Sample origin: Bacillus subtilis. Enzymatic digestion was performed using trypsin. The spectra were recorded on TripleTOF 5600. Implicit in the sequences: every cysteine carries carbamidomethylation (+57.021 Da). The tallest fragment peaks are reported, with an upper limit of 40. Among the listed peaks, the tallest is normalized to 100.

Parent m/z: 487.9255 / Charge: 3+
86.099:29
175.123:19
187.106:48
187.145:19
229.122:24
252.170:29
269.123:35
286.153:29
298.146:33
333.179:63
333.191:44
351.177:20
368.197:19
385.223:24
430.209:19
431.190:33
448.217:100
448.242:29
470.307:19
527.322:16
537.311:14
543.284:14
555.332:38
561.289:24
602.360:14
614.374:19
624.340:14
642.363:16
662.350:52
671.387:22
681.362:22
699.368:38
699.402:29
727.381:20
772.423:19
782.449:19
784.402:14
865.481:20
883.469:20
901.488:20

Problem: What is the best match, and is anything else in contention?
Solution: ERVIGSGTTLDSAR
Confidence in the match: firm, 99%
Next best: none

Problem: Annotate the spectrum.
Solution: immonium L/I at 86.099, y1 at 175.123, internal LD at 229.122, b2-NH3 at 269.123, b2 at 286.153, y3 at 333.191, b3-NH3 at 368.197, b3 at 385.223, y4-H2O at 430.209, y4-NH3 at 431.190, y4 at 448.217, b5-H2O at 537.311, y5-H2O at 543.284, b5 at 555.332, b6-H2O at 624.340, b6 at 642.363, y6 at 662.350, b7-H2O at 681.362, b9-H2O at 883.469, b9 at 901.488

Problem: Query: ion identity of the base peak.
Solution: m/z 448.217 represents y4, namely the last 4 residues (DSAR), charge 1+.

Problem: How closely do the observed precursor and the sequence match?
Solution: m/z (calc) = 487.9267; error = -2.5 ppm.

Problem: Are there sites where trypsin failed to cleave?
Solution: After R2; 1 in total.

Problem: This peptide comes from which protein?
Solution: L-lactate dehydrogenase (ldh, P13714), residues 141 to 154.